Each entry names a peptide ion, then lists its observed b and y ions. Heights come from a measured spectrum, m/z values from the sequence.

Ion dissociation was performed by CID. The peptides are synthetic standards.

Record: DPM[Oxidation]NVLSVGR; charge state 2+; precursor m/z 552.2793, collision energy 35
```
175.119 / 25 (y1)
213.087 / 9 (b2)
232.140 / 211 (y2)
315.700 / 2 (y6²⁺)
331.209 / 158 (y3)
360.122 / 38 (b3)
418.241 / 566 (y4)
446.239 / 231 (y8²⁺)
474.165 / 127 (b4)
494.766 / 623 (y9²⁺)
531.325 / 1000 (y5)
573.234 / 616 (b5)
630.393 / 158 (y6)
686.318 / 401 (b6)
744.436 / 228 (y7)
773.350 / 74 (b7)
872.418 / 120 (b8)
891.472 / 63 (y8)
929.440 / 29 (b9)
```

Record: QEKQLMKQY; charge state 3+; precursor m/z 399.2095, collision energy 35
```
182.081 / 708 (y1)
257.635 / 60 (b4²⁺)
258.108 / 63 (b2)
285.141 / 212 (y4²⁺)
310.140 / 163 (y2)
314.177 / 229 (b5²⁺)
341.683 / 385 (y5²⁺)
379.697 / 94 (b6²⁺)
386.203 / 128 (b3)
405.713 / 34 (y6²⁺)
438.235 / 668 (y3)
443.744 / 140 (b7²⁺)
469.760 / 198 (y7²⁺)
507.774 / 1000 (b8²⁺)
514.262 / 50 (b4)
534.281 / 156 (y8²⁺)
569.275 / 903 (y4)
627.346 / 65 (b5)
682.359 / 184 (y5)
758.387 / 17 (b6)
810.418 / 5 (y6)
886.482 / 20 (b7)
```

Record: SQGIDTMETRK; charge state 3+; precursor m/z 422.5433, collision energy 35
```
147.113 / 7 (y1)
152.111 / 1 (y2²⁺)
202.634 / 3 (y3²⁺)
216.098 / 90 (b2)
267.156 / 2 (y4²⁺)
273.119 / 5 (b3)
303.214 / 3 (y2)
332.676 / 4 (y5²⁺)
383.200 / 76 (y6²⁺)
386.203 / 11 (b4)
404.262 / 24 (y3)
440.713 / 21 (y7²⁺)
497.255 / 33 (y8²⁺)
501.230 / 11 (b5)
525.766 / 1000 (y9²⁺)
533.304 / 13 (y4)
560.259 / 24 (b10²⁺)
589.795 / 10 (y10²⁺)
602.278 / 3 (b6)
664.345 / 2 (y5)
733.319 / 1 (b7)
765.392 / 1 (y6)
862.361 / 1 (b8)
880.419 / 1 (y7)
```